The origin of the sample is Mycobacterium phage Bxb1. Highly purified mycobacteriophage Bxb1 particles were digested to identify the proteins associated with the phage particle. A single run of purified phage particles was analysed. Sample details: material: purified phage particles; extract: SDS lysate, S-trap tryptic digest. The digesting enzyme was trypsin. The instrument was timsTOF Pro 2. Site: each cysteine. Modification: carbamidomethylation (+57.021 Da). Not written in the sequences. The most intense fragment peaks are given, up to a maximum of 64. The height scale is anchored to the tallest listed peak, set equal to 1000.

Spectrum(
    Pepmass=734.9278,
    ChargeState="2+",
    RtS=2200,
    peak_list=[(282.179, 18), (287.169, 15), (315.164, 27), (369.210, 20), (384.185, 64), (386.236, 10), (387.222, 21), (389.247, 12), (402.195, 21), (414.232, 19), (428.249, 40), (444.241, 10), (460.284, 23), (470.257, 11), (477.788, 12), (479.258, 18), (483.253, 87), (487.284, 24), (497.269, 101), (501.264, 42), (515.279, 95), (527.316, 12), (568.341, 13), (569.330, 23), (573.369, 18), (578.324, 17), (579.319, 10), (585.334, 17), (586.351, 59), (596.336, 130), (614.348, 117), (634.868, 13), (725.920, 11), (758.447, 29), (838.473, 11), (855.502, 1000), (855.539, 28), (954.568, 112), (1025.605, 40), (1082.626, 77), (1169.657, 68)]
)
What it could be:
* LSVSGAVPGQIATLR | 0.99
Modified residues: none
Chemical formula: C64H113N19O20
Monoisotopic mass: 1467.8409 Da
Explained intensity: 85%
Taxon: Mycobacterium phage
Order taken from the database: L1-S2, G9-Q10, T13-R15
Assigned peaks: 855.502 [y8]; 596.336 [b7-H2O]; 614.348 [b7]; 954.568 [y9]; 497.269 [b6-H2O]; 515.279 [b6]; 1082.626 [y11]; 1169.657 [y12]; 586.351 [a7]; 428.249 [y8²⁺]; 1025.605 [y10]; 758.447 [y7]; 315.164 [internal VSGA]; 487.284 [a6]; 460.284 [y4]; 387.222 [b4]; 369.210 [b4-H2O]; 414.232 [internal QIAT]; 282.179 [b3-H2O]; 573.369 [y5]; 585.334 [y12²⁺]; 634.868 [y13²⁺]; 477.788 [y9²⁺]; 389.247 [y3]; 838.473 [y8-NH3]; 725.920 [p-H2O²⁺]; 444.241 [b5]